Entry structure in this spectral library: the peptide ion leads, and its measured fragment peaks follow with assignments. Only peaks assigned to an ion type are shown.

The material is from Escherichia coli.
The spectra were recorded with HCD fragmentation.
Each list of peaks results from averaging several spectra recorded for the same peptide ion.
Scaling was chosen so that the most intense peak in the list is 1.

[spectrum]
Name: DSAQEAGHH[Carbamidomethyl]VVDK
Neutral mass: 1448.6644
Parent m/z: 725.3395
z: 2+
101.071=0.217 imm Q; 129.102=0.269 y1-H2O;
147.113=0.398 y1; 185.055=0.255 b2-H2O;
200.103=0.205 internal-AQ; 203.066=0.319 b2;
256.092=0.696 b3-H2O; 262.139=1.000 y2;
361.208=0.619 y3; 402.161=0.190 b4;
460.277=0.683 y4; 495.705=0.227 b9++;
624.309=0.366 y11++; 652.289=0.395 b12++;
654.355=0.437 y5; 667.827=0.200 y12++;
716.329=0.391 precursor-H2O++; 716.830=0.534 precursor-NH3++;
848.434=0.530 y7; 919.471=0.742 y8;
1048.512=0.592 y9; 1089.466=0.284 b10;
1188.534=0.240 b11
Certainty: good, 90%
Alternatives: DSAQEAGH[Carbamidomethyl]HVVDK [speculative, 5%]

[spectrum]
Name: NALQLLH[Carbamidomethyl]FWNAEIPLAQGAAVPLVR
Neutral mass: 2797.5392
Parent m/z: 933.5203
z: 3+
197.130=0.081 internal-VP; 201.089=0.066 internal-AE;
282.184=0.254 internal-PLA; 299.173=0.227 b3;
339.208=0.054 internal-AAVP; 410.244=0.140 internal-PLAQ;
467.305=0.065 y4-NH3; 484.328=0.487 y4;
583.398=0.139 y5; 596.370=0.234 y12++;
654.434=0.237 y6; 683.362=0.065 b11++;
683.860=0.071 b11++ isotope; 725.475=0.162 y7;
782.496=0.646 y8; 847.483=0.130 b7;
848.475=0.058 b7 isotope; 910.559=0.437 y9;
981.597=0.372 y10; 994.563=0.181 b8;
1094.663=0.101 y11; 1095.681=0.081 y11 isotope;
1191.733=1.000 y12; 1294.688=0.066 b10;
1365.700=0.089 b11; 1494.759=0.320 b12;
1607.846=0.268 b13
Certainty: firm, 98%